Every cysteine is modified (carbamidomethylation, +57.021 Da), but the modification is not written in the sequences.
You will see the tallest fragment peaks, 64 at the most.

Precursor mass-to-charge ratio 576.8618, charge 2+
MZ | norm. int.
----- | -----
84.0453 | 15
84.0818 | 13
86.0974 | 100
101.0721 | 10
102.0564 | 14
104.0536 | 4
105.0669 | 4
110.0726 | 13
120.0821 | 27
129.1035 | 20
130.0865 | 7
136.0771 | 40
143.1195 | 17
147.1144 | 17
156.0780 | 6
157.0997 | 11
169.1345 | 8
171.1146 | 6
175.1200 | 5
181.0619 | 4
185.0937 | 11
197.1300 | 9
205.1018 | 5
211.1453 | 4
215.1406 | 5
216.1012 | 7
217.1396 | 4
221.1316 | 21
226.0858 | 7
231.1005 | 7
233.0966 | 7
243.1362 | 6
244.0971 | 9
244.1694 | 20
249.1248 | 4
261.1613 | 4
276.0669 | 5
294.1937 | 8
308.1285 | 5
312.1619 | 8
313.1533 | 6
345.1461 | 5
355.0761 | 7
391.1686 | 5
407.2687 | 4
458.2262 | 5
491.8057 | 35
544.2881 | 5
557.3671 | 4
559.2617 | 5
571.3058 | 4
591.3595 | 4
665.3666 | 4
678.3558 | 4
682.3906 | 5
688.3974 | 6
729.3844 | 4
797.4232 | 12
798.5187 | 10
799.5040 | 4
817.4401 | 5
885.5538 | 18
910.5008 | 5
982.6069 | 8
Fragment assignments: K-NH3 immonium 84.0818, L/I immonium 86.0974, y1-H2O 129.1035, y1-NH3 130.0865, a2 143.1195, y1 147.1144, b2 171.1146, int(SGA) 216.1012, y2 244.1694, int(PSGA) 313.1533, y10++ 491.8057, y5 557.3671, y8 798.5187, y9 885.5538, y10 982.6069
Possible peptides:
* GLPSGAILSLPK, near certain, 99%
Modified residues: none | Precursor mass error: +15.3 ppm | Share of listed intensity explained: 43% | Bond coverage: 6 of 11 | Protein: ER membrane protein complex subunit 1 (EMC1, Q8N766) | Neutral mass: 1151.709 Da | Peptide ends: one end was not made by the enzyme

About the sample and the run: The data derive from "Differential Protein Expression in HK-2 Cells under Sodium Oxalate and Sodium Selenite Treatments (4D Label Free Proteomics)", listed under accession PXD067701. Source species: Homo sapiens. Sample conditions: strain: HK-2; material: cells; treatment: sodium oxalate. The protease used was trypsin. Fragmentation by HCD; spectra measured on Q Exactive.